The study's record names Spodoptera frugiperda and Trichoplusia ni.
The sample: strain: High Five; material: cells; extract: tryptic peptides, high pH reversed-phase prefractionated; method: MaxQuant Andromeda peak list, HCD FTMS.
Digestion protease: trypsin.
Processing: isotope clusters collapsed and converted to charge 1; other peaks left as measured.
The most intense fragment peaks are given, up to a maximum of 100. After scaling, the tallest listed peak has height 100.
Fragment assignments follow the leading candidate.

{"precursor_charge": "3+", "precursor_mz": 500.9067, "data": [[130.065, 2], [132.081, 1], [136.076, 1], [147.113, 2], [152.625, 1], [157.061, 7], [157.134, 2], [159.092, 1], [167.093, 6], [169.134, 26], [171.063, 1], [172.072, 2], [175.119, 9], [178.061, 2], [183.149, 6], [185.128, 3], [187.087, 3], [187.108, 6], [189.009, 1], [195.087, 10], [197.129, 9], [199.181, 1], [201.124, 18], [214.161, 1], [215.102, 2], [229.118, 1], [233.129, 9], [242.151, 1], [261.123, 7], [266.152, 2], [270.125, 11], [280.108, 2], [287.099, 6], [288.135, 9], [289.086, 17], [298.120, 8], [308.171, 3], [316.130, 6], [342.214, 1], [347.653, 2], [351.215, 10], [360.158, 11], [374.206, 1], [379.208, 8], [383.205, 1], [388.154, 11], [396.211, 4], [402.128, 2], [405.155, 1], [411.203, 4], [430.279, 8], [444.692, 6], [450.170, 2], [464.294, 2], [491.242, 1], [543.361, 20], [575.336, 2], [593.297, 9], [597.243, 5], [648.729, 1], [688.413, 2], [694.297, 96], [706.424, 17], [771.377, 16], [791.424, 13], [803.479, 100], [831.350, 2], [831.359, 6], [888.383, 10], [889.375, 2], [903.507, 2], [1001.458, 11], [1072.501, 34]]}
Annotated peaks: 175.119 [y1 +R], 450.170 [y3 +C(+57.02)D], 597.243 [y4 +F], 694.297 [y5 +P], 347.653 [y5++], 831.359 [y6 +H], 888.383 [y7 +G], 444.692 [y7++], 1001.458 [y8 +L], 1072.501 [y9 +A], 593.297 [y10++ +I], 316.130 [b2 +EW], 298.120 [b2-H2O], 411.203 [b3-H2O], 288.135 [a2], 242.151 [int. ALG], 308.171 [int. LGH], 379.208 [int. ALGH], 159.092 [imm. W]
Matches:
* EWIALGHPFC(+57.02)DR (almost certain, 99%)
Modified residues: carbamidomethylation on C10 | Precursor mass error: +0.2 ppm | Backbone bonds with an ion: 9 of 11 | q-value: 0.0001 | Observed mass: 1499.698 Da